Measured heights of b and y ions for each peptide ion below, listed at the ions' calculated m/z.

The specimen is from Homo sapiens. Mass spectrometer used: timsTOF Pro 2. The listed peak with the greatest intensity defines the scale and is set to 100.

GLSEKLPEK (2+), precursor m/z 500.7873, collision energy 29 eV
pk 854.462 98.3 <b8>
pk 830.462 100.0 <y7>
pk 743.430 47.8 <y6>
pk 725.419 43.8 <b7>
pk 628.366 62.9 <b6>
pk 614.387 80.3 <y5>
pk 486.292 53.4 <y4>
pk 387.187 48.3 <b4>
pk 373.208 23.6 <y3>
pk 276.155 53.4 <y2>
pk 258.145 90.4 <b3>

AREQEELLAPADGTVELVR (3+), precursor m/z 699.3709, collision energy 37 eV
pk 1380.675 15.3 <b13>
pk 1240.690 22.6 <y12>
pk 1127.605 13.1 <y11>
pk 1056.568 61.0 <y10>
pk 1040.537 42.6 <b9>
pk 969.500 57.4 <b8>
pk 959.516 46.2 <y9>
pk 888.479 41.5 <y8>
pk 870.462 26.7 <y16^2+>
pk 856.416 100.0 <b7>
pk 855.421 26.7 <b16^2+>
pk 773.452 19.5 <y7>
pk 743.332 64.4 <b6>
pk 716.430 37.0 <y6>
pk 615.382 41.8 <y5>
pk 614.289 10.3 <b5>
pk 564.306 29.0 <y11^2+>
pk 528.788 75.2 <y10^2+>
pk 520.772 36.5 <b9^2+>
pk 516.314 33.2 <y4>
pk 485.254 19.2 <b8^2+>
pk 485.247 97.8 <b4>
pk 428.712 50.7 <b7^2+>
pk 387.271 32.9 <y3>
pk 372.170 54.9 <b6^2+>
pk 228.146 29.5 <b2>

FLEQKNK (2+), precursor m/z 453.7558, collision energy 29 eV
pk 646.356 94.6 <b5>
pk 646.352 100.0 <y5>
pk 518.261 48.0 <b4>
pk 517.309 40.6 <y4>
pk 389.251 34.1 <y3>
pk 261.156 52.5 <y2>

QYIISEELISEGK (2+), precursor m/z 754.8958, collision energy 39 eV
pk 1217.662 26.8 <y11>
pk 1104.578 44.6 <y10>
pk 991.494 100.0 <y9>
pk 976.499 22.2 <b8>
pk 904.462 38.0 <y8>
pk 775.420 27.1 <y7>
pk 646.377 39.7 <y6>
pk 605.329 36.4 <b5>
pk 533.293 25.4 <y5>
pk 518.297 25.9 <b4>
pk 420.209 37.3 <y4>
pk 405.213 32.4 <b3>
pk 292.129 24.6 <b2>

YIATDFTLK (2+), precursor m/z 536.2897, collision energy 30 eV
pk 908.509 32.8 <y8>
pk 795.425 100.0 <y7>
pk 724.388 50.5 <y6>
pk 623.340 34.9 <y5>
pk 508.313 47.3 <y4>
pk 361.245 77.4 <y3>
pk 277.155 95.2 <b2>

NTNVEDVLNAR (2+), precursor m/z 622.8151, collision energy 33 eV
pk 1130.580 27.1 <y10>
pk 1029.532 5.3 <y9>
pk 915.489 39.5 <y8>
pk 885.431 37.6 <b8>
pk 816.421 100.0 <y7>
pk 687.378 52.6 <y6>
pk 673.279 36.5 <b6>
pk 572.352 38.7 <y5>
pk 473.283 48.5 <y4>
pk 360.199 13.5 <y3>
pk 330.141 13.9 <b3>
pk 216.098 3.8 <b2>

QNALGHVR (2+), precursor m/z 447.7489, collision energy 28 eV
pk 766.432 53.8 <y7>
pk 652.389 77.7 <y6>
pk 581.352 85.9 <y5>
pk 468.268 61.4 <y4>
pk 411.246 75.0 <y3>
pk 314.146 55.4 <b3>
pk 274.187 100.0 <y2>